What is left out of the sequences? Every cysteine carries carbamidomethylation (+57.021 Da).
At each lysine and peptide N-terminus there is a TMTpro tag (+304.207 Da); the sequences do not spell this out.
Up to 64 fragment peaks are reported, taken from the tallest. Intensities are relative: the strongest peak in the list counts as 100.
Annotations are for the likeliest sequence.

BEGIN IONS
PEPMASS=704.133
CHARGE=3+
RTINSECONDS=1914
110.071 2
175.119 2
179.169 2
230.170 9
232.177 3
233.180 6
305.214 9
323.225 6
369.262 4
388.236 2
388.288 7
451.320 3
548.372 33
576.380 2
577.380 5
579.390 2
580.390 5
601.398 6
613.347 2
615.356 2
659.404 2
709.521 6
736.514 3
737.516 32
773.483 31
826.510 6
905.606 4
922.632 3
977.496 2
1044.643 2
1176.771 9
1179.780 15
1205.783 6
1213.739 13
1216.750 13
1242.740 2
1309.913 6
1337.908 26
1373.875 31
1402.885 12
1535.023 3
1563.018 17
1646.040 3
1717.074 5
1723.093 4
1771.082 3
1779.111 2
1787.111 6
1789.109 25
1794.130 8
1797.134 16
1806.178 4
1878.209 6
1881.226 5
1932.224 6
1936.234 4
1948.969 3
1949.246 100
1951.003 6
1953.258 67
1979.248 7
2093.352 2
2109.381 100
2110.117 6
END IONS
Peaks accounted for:
305.214  cleaved tag
369.262  b1²⁺
451.320  y1
548.372  y2
601.398  internal-PAK
659.404  y3-NH3
709.521  a1
737.516  b1
773.483  y4
826.510  internal-PAKPQ
905.606  b3
1205.783  y5
1309.913  a4
1337.908  b4
1373.875  y7
1535.023  a6
1563.018  b6
Peptide call: KPAKPQPK
Estimated confidence: 0.99
Other candidates: -
Modified residues: only the fixed ones
Backbone bonds with an ion: 5 of 7
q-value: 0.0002
Residues whose order the peaks leave open: P2-A3, P5-Q6

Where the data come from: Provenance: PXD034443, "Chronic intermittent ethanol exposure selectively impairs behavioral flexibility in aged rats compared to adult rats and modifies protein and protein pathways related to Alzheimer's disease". The sample is from Rattus norvegicus. Experimental condition: material: hippocampus; time: aged (70 weeks old at start); tmt mix: ethanol gavage and water gavage rats; fraction: 24. Digested with trypsin. The peptides were measured on Q Exactive HF.